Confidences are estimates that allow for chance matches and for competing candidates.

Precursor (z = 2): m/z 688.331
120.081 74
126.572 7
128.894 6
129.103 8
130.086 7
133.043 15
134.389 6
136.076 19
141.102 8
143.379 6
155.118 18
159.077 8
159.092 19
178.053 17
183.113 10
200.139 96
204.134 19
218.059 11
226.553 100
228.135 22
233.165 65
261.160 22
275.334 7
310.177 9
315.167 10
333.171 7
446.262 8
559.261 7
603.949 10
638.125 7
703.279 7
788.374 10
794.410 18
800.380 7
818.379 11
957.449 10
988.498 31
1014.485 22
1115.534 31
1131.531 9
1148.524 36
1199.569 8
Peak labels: 129.103 y1-18, 130.086 y1-17, 133.043 imm C(cam), 200.139 a2, 204.134 y2, 228.135 b2, 315.167 y3-18, 333.171 y3, 446.262 y4, 800.380 y7-18, 818.379 y7, 988.498 y9, 1148.524 y10
Suggested sequence: NIC[Carbamidomethyl]GLENELEGK (confident, 99%)
PTMs: carbamidomethylation on C3 | Elemental formula: C56H94N16O22S | Calculated mass: 1374.6449 Da | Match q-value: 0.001 | Protein: Phosphoglucomutase (SAMN02745226_01092, A0A1M7SMK2) | Residues: 380-391 | Measured neutral mass: 1374.647 Da | Residues whose order the peaks leave open: N1-I2, G4-L5, E6-E8, G11-K12

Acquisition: Organism of origin: Fervidobacterium gondwanense DSM 13020. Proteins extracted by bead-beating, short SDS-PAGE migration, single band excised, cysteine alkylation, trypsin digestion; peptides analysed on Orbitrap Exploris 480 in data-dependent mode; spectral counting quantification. Conditions of this sample: strain: DSM 13020; genome: CP126501. The protease used was trypsin. Instrument used: Orbitrap Exploris 480.